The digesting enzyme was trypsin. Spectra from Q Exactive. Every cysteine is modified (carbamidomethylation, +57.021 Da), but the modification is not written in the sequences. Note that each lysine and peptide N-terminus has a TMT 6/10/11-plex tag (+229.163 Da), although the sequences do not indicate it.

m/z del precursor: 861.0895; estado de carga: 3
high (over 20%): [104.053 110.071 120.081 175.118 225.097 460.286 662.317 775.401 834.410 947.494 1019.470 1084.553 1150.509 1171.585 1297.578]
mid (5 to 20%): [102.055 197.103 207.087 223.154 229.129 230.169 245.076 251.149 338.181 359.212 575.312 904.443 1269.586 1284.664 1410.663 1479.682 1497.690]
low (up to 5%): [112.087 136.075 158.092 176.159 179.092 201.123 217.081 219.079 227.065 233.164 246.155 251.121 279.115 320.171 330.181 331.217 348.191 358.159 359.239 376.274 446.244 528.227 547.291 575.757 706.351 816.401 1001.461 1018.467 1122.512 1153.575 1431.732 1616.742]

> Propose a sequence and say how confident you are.
ESTDIEDMFISHIGAMDTLAR
P(correct): 99%
Not ruled out: none in contention

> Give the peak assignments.
175.118 y1 +R
246.155 y2 +A
359.239 y3 +L
460.286 y4 +T
575.312 y5 +D
706.351 y6 +M
834.410 y8 +GA
947.494 y9 +I
1084.553 y10 +H
1171.585 y11 +S
1284.664 y12 +I
1431.732 y13 +F
359.212 b1 +E
446.244 b2 +S
547.291 b3 +T
662.317 b4 +D
775.401 b5 +I
904.443 b6 +E
1019.470 b7 +D
1150.509 b8 +M
1297.578 b9 +F
1410.663 b10 +I
1497.690 b11 +S
158.092 y1-NH3
229.129 y2-NH3
816.401 y8-H2O
1153.575 y11-H2O
1001.461 b7-H2O
1479.682 b11-H2O
1616.742 b12-H2O
331.217 a1
1122.512 a8
1269.586 a9
197.103 internal SH-CO
201.123 internal IS
207.087 internal SH-H2O
217.081 internal TD
223.154 internal HI-CO
225.097 internal SH
227.065 internal ED-H2O
245.076 internal ED
251.121 internal MF-CO
251.149 internal HI
279.115 internal MF
320.171 internal ISH-H2O
330.181 internal FIS-H2O
338.181 internal ISH
348.191 internal FIS
358.159 internal DIE
102.055 E immonium
104.053 M immonium
110.071 H immonium
112.087 R-NH3 immonium
120.081 F immonium
230.169 intact tag